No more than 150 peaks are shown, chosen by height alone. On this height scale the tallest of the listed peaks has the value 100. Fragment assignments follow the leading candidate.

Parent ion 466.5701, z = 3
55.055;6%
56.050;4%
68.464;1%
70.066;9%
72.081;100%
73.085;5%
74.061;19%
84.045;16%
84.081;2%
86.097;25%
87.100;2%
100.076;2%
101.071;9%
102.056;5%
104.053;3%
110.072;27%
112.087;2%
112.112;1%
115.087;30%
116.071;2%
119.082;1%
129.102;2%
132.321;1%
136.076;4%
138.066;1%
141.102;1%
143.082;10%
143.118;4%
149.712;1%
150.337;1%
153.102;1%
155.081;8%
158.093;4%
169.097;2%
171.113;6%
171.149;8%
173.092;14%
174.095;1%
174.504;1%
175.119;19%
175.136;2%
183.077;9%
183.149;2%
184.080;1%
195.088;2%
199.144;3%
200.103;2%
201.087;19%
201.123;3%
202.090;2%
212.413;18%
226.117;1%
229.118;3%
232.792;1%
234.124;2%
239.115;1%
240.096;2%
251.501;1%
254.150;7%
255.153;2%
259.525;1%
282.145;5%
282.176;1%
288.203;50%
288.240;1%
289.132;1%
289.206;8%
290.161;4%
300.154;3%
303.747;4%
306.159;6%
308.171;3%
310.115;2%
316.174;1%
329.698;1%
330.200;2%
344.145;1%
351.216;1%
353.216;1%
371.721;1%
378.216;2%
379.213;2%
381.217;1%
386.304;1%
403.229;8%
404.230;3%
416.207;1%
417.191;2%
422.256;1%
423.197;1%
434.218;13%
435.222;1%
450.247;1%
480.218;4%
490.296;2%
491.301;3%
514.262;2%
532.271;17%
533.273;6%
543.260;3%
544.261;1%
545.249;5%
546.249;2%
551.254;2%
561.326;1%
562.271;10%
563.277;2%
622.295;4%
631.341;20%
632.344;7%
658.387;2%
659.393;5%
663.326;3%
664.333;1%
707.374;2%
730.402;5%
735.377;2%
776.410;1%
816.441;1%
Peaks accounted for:
175.119  y1 +R
306.159  y2 +M
434.218  y3 +Q
663.326  y5 +TQ
776.410  y6 +L
543.260  y9++ +HGD
143.082  b2 +AA
200.103  b3 +G
450.247  b5 +LH
622.295  b7 +GD
735.377  b8 +L
158.093  y1-NH3
289.132  y2-NH3
416.207  y3-H2O
417.191  y3-NH3
545.249  y4-NH3
115.087  a2
308.171  int. GLH
310.115  int. HGD
423.197  int. LHGD
74.061  imm. T
84.045  imm. Q-NH3
86.097  imm. L/I
101.071  imm. Q
104.053  imm. M
110.072  imm. H
112.087  imm. R-NH3
87.100  imm. L/I iso1
435.222  y3 iso1
546.249  y4-NH3 iso1
664.333  y5 iso1
Matches:
1) AAGLHGDLTQQMR [99%]
PTMs: none | Elemental formula: C57H96N20O19S | Matched intensity: 32% | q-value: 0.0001

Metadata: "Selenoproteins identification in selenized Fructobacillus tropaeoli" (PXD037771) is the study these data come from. Sample source (organism): Fructobacillus tropaeoli. The sample: strain: CRL 2034; material: cell-free extract; medium: MRSf; time: 24 h growth; extract: size-exclusion chromatography selenium peak fraction, trypsin digest. Proteolysis: trypsin. Fragment spectra were generated by HCD and measured on Q Exactive HF.